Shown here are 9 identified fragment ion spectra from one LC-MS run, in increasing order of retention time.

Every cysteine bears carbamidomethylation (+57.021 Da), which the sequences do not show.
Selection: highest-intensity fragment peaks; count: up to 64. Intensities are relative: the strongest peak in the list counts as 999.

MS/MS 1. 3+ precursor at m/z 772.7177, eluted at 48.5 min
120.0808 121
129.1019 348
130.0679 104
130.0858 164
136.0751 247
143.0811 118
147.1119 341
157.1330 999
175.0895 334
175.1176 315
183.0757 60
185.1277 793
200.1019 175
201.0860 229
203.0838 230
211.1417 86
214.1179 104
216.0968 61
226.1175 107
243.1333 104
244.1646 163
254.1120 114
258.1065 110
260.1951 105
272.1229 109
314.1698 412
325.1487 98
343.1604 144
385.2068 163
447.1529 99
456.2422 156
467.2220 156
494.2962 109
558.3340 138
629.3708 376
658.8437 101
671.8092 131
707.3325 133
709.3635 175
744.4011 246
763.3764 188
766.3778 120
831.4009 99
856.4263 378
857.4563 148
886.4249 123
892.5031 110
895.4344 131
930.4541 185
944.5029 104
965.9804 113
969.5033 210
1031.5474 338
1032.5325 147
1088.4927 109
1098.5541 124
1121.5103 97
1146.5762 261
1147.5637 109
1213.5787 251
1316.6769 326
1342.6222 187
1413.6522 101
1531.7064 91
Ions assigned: [(147.1119, "y1 +K"), (244.1646, "y2 +P"), (558.3340, "y5 +ASR"), (629.3708, "y6 +A"), (744.4011, "y7 +D"), (944.5029, "y9 +SL"), (1031.5474, "y10 +S"), (1146.5762, "y11 +D"), (1316.6769, "y13 +GL"), (658.8437, "y13++"), (766.3778, "y15++ +SQ"), (930.4541, "y18++ +AQE"), (965.9804, "y19++ +A"), (185.1277, "b2 +AL"), (314.1698, "b3 +E"), (385.2068, "b4 +A"), (456.2422, "b5 +A"), (129.1019, "y1-H2O"), (130.0858, "y1-NH3"), (886.4249, "y17-NH3++"), (157.1330, "a2"), (143.0811, "int(AA)"), (183.0757, "int(EA-H2O)"), (200.1019, "int(AQ)"), (201.0860, "int(EA)"), (214.1179, "int(AAA)"), (216.0968, "int(SQ)"), (243.1333, "int(LE)"), (254.1120, "int(EAA-H2O)"), (258.1065, "int(QE)"), (272.1229, "int(EAA)"), (343.1604, "int(EAAA)")]
Suggested sequence: ALEAAAQESQGLDSSLDAASRPK selected as M+1
P(correct): 99%
Alternative assignments: -

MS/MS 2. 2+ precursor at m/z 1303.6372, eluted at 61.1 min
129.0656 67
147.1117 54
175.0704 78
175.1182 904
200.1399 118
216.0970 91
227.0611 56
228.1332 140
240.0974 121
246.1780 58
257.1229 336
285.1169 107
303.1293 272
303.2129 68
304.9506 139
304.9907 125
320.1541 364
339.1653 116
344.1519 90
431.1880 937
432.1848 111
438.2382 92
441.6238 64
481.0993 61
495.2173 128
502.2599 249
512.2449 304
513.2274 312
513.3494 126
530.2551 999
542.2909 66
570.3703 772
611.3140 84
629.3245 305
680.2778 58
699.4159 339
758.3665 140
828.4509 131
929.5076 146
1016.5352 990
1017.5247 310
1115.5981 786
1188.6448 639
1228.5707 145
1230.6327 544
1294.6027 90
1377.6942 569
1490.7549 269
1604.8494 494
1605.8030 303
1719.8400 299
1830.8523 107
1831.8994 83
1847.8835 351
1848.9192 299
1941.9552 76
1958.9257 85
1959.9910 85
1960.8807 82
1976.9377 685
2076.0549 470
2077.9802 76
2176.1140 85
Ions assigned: [(175.1182, "y1 +R"), (303.2129, "y2 +K"), (513.3494, "y4 +PI"), (570.3703, "y5 +G"), (699.4159, "y6 +E"), (828.4509, "y7 +E"), (929.5076, "y8 +T"), (1016.5352, "y9 +S"), (1115.5981, "y10 +V"), (1230.6327, "y11 +D"), (1377.6942, "y12 +F"), (1719.8400, "y15 +DNL"), (1847.8835, "y16 +Q"), (1976.9377, "y17 +E"), (175.0704, "b2 +SS"), (303.1293, "b3 +Q"), (431.1880, "b4 +Q"), (530.2551, "b5 +V"), (629.3245, "b6 +V"), (758.3665, "b7 +E"), (1228.5707, "b11"), (1958.9257, "y17-H2O"), (285.1169, "b3-H2O"), (512.2449, "b5-H2O"), (513.2274, "b5-NH3"), (611.3140, "b6-H2O"), (502.2599, "a5"), (200.1399, "int(QV-CO)"), (216.0970, "int(SQ)"), (228.1332, "int(QV)"), (257.1229, "int(QQ)")]
Suggested sequence: SSQQVVEQDNLFDVSTEEGPIKR selected as M+1
P(correct): 99%
Alternative assignments: -

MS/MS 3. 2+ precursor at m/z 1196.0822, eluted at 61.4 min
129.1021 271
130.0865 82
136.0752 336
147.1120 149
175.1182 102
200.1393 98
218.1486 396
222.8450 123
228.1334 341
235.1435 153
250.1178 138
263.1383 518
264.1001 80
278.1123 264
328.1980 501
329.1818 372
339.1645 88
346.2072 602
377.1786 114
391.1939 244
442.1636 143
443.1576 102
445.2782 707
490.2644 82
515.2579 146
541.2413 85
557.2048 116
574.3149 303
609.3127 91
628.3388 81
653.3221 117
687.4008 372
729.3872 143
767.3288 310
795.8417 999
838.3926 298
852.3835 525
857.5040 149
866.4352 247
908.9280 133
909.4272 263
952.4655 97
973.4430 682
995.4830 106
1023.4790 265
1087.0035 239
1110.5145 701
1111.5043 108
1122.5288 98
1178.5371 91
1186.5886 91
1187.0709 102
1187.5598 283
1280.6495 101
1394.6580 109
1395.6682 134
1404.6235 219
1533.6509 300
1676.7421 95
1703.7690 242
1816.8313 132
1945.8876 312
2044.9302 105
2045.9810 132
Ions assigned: [(147.1120, "y1 +K"), (218.1486, "y2 +A"), (346.2072, "y3 +Q"), (445.2782, "y4 +V"), (574.3149, "y5 +E"), (687.4008, "y6 +L"), (857.5040, "y8 +GI"), (1280.6495, "y11 +YME"), (1395.6682, "y12 +D"), (515.2579, "b5"), (628.3388, "b6 +L"), (729.3872, "b7 +T"), (866.4352, "b8 +H"), (995.4830, "b9 +E"), (1110.5145, "b10 +D"), (1404.6235, "b12 +YM"), (1533.6509, "b13 +E"), (767.3288, "b13++"), (795.8417, "b14++ +G"), (1703.7690, "b15 +I"), (852.3835, "b15++"), (1816.8313, "b16 +L"), (908.9280, "b16++"), (1945.8876, "b17 +E"), (973.4430, "b17++"), (2044.9302, "b18 +V"), (1087.0035, "b19++ +Q"), (1122.5288, "b20++ +A"), (129.1021, "y1-H2O"), (130.0865, "y1-NH3"), (200.1393, "y2-H2O"), (328.1980, "y3-H2O"), (329.1818, "y3-NH3"), (1186.5886, "precursor-H2O++"), (1187.0709, "precursor-NH3++"), (228.1334, "int(VQ)"), (136.0752, "Imm-Y"), (909.4272, "b16++ M+1")]
Suggested sequence: RGATELTHEDYMEGILEVQAK selected as M+1
P(correct): 99%
Alternative assignments: -

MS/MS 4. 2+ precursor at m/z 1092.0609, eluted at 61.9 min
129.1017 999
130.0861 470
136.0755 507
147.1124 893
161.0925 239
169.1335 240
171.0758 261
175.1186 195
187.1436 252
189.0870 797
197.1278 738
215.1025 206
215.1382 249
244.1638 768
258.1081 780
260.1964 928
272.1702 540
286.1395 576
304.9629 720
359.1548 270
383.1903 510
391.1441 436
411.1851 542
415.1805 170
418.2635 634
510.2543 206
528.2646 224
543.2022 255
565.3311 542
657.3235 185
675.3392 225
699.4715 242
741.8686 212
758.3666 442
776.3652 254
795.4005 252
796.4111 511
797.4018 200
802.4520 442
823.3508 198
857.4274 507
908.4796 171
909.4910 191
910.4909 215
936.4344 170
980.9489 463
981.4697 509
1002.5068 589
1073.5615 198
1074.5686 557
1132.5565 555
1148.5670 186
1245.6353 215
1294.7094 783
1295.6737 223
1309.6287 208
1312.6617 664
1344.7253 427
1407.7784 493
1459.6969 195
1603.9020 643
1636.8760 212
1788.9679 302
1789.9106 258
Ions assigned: [(147.1124, "y1 +K"), (260.1964, "y2 +L"), (699.4715, "y6"), (1294.7094, "y11"), (1407.7784, "y12 +I"), (1603.9020, "y14 +PV"), (802.4520, "y14++"), (189.0870, "b2 +ST"), (129.1017, "y1-H2O"), (130.0861, "y1-NH3"), (171.0758, "b2-H2O"), (258.1081, "b3-H2O"), (359.1548, "b4-H2O"), (161.0925, "a2"), (391.1441, "int(STSD)")]
Suggested sequence: STSTSDPVIEDDHVQVLVLK selected as M+1
P(correct): 90%
Alternative assignments: -

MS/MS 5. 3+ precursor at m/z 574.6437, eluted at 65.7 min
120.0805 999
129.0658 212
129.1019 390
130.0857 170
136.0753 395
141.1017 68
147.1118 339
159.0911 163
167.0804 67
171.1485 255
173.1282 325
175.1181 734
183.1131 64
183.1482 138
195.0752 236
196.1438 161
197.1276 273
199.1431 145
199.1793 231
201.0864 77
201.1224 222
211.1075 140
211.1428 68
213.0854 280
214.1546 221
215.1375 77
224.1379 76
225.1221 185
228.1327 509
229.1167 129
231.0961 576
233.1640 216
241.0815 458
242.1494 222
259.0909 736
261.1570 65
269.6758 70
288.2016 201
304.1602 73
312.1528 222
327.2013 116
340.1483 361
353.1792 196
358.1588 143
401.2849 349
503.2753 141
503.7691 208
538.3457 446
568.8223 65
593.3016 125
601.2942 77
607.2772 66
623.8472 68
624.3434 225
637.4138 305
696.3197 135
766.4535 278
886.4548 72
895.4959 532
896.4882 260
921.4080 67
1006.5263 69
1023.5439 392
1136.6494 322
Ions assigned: [(175.1181, "y1 +R"), (288.2016, "y2 +L"), (401.2849, "y3 +L"), (538.3457, "y4 +H"), (269.6758, "y4++"), (637.4138, "y5 +V"), (766.4535, "y6 +E"), (895.4959, "y7 +E"), (1023.5439, "y8 +Q"), (568.8223, "y9++ +L"), (259.0909, "b2 +EE"), (358.1588, "b3 +V"), (1006.5263, "y8-NH3"), (503.2753, "y8-H2O++"), (503.7691, "y8-NH3++"), (623.8472, "y10-H2O++"), (624.3434, "y10-NH3++"), (241.0815, "b2-H2O"), (340.1483, "b3-H2O"), (231.0961, "a2"), (171.1485, "int(VV-CO)"), (199.1431, "int(VV)"), (201.1224, "int(EV-CO)"), (211.1075, "int(EV-H2O)"), (214.1546, "int(QL-CO)"), (228.1327, "int(VQ)"), (229.1167, "int(EV)"), (242.1494, "int(QL)"), (327.2013, "int(VVQ)")]
Suggested sequence: EEVVQLQEEVHLLR selected as M+1
P(correct): 99%
Alternative assignments: -

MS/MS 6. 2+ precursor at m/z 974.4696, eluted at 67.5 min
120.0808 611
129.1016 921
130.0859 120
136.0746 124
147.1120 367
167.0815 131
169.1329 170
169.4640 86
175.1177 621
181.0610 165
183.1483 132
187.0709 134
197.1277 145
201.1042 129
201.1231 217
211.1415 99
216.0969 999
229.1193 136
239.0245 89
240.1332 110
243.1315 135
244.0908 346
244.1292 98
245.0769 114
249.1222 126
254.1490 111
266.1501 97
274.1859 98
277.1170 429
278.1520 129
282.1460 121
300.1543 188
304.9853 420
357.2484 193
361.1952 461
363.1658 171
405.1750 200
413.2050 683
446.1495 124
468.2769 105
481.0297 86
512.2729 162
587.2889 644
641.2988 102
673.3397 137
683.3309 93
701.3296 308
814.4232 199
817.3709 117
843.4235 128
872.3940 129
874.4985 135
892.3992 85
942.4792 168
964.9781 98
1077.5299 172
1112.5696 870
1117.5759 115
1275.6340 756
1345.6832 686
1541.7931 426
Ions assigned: [(175.1177, "y1 +R"), (361.1952, "y2 +W"), (587.2889, "y4 +PE"), (701.3296, "y5 +N"), (814.4232, "y6 +L"), (942.4792, "y7 +Q"), (1112.5696, "y9 +GL"), (1275.6340, "y10 +Y"), (187.0709, "b2 +EG"), (300.1543, "b3 +L"), (892.3992, "b8"), (683.3309, "y5-H2O"), (282.1460, "b3-H2O"), (817.3709, "b7-H2O"), (964.9781, "precursor-H2O++"), (136.0746, "Imm-Y")]
Suggested sequence: EGLEDKYGLQLNPEWR selected as M+1
P(correct): 90%
Alternative assignments: -

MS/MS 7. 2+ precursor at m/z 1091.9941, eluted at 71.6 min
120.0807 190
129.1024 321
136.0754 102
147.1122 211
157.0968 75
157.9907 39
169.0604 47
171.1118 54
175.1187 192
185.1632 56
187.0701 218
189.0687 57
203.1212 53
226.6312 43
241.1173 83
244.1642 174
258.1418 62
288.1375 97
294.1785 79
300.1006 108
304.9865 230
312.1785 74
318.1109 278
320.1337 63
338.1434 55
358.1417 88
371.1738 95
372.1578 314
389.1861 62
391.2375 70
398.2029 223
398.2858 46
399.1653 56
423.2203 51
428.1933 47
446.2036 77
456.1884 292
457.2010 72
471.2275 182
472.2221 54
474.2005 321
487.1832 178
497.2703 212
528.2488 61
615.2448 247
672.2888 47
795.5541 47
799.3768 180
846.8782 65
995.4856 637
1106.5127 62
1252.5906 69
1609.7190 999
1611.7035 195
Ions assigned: [(147.1122, "y1 +K"), (995.4856, "y8"), (1252.5906, "y10 +EQ"), (1609.7190, "y13 +PME"), (187.0701, "b2 +EG"), (318.1109, "b3 +M"), (474.2005, "b5 +VG"), (129.1024, "y1-H2O"), (258.1418, "y2-H2O"), (1106.5127, "y9-NH3"), (169.0604, "b2-H2O"), (300.1006, "b3-H2O"), (399.1653, "b4-H2O"), (456.1884, "b5-H2O"), (446.2036, "a5"), (157.0968, "int(VG)"), (189.0687, "int(GM)"), (288.1375, "int(GMV)"), (358.1417, "int(PME)"), (487.1832, "int(PMEE)"), (615.2448, "int(PMEEQ)"), (136.0754, "Imm-Y")]
Suggested sequence: EGMVGVPMEEQPVCSYLEK selected as M+1
P(correct): 90%
Alternative assignments: -

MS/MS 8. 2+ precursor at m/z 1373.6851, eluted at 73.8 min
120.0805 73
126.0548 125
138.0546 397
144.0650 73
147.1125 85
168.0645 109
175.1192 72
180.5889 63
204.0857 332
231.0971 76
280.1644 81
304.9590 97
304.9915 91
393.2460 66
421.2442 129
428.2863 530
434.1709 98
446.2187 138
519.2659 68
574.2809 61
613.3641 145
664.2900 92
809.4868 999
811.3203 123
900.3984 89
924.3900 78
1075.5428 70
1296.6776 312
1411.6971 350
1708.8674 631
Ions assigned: [(147.1125, "y1 +K"), (428.2863, "y4 +PAL"), (613.3641, "y6 +GQ"), (809.4868, "y8 +PV"), (1296.6776, "y13"), (1411.6971, "y14 +N(deam)"), (1708.8674, "y17 +PTV"), (231.0971, "b2 +TE"), (664.2900, "b6"), (811.3203, "b7 +M(ox)"), (434.1709, "int(TQGM(ox))"), (120.0805, "Imm-F")]
Suggested sequence: TEFTQGM(ox)ILPTVN(deam)GESVDPVGQPALK selected as M+1
P(correct): 90%
Alternative assignments: -

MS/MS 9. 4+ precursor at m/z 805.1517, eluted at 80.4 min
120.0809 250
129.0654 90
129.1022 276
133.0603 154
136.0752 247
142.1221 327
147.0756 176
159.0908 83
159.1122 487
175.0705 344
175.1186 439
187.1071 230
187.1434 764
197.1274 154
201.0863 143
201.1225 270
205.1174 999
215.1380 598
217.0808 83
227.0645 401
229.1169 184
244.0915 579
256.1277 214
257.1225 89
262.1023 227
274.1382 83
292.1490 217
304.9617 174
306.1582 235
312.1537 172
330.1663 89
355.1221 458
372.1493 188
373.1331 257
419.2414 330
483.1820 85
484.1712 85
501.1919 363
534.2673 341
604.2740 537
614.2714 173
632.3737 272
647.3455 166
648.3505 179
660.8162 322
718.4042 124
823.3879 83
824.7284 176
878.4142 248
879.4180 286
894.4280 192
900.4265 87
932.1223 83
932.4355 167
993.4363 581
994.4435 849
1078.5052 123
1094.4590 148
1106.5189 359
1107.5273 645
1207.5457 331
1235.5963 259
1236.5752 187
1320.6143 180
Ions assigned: [(205.1174, "y2 +SV"), (292.1490, "y3 +S"), (215.1380, "b2 +IT"), (330.1663, "b3 +D"), (1078.5052, "b9"), (1207.5457, "b10 +E"), (604.2740, "b10++"), (1320.6143, "b11 +L"), (660.8162, "b11++"), (900.4265, "b23+++"), (187.1071, "y2-H2O"), (274.1382, "y3-H2O"), (419.2414, "y8-H2O++"), (197.1274, "b2-H2O"), (312.1537, "b3-H2O"), (932.4355, "b8-H2O"), (187.1434, "a2"), (120.0809, "Imm-F")]
Suggested sequence: ITDFDKETQELLMAEEEKNPHLSILSSV selected as M+1
P(correct): 90%
Alternative assignments: -

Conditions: In terms of species, the sample is from Mus musculus. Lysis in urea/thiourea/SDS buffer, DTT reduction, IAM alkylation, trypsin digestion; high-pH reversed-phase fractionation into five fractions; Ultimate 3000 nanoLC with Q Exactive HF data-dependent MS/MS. Proteins were digested with trypsin. Fragment spectra were generated by HCD and measured on Q Exactive HF.